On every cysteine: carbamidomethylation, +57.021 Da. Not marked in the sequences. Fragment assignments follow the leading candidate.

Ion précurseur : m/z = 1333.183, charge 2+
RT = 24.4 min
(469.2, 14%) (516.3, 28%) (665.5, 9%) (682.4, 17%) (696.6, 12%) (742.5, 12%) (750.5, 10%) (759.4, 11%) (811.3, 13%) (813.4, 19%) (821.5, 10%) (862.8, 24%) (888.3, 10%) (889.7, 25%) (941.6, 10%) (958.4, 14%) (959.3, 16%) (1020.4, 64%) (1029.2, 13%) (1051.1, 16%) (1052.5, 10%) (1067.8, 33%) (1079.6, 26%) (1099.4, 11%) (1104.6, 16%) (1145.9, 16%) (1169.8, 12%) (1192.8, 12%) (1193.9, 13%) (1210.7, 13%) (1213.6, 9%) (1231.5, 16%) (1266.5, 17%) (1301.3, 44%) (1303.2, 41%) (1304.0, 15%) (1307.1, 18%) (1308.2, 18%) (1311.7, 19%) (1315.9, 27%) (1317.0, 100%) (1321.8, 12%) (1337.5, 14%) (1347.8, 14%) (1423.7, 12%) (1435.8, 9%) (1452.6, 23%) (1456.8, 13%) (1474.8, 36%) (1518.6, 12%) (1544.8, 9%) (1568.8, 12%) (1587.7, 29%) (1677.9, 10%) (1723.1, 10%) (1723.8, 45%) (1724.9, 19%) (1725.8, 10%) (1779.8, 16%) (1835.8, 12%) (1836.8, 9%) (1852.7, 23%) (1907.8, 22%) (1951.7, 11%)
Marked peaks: 516.3: y4, 759.4: y6, 888.3: y7, 1231.5: y10, 1723.8: y14, 1852.7: y15, 1951.7: y16, 1020.4: y17^2, 813.4: b8, 1079.6: b10, 1192.8: b11, 1213.6: y10-18, 1568.8: y13-18, 1835.8: y15-17, 1067.8: y18-18^2, 1544.8: b14-18, 1724.9: y14+i, 1836.8: y15-17+i
Candidates:
- VTELALSVEHLQNQNTEKDQVNR (confidence 90%)
PTMs: none
Molecular formula: C111H185N35O41
Bonds covered: 10 of 22
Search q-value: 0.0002
From protein: Ciliary rootlet coiled-coil, rootletin (Crocc, A0A8I5ZN13)
Species: Rattus norvegicus
Order not shown by the fragments: V1-L6, Q12-N13, Q14-T16, K18-D19, Q20-R23

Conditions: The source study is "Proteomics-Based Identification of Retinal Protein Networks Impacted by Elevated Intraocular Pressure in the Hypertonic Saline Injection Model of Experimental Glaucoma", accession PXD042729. Source species: Rattus norvegicus. Experimental condition: strain: Brown Norway; material: retina. The peptides come from proteins digested with trypsin. Instrument | LTQ Orbitrap Velos. Fragment masses are of low resolution, good to about 0.5 m/z.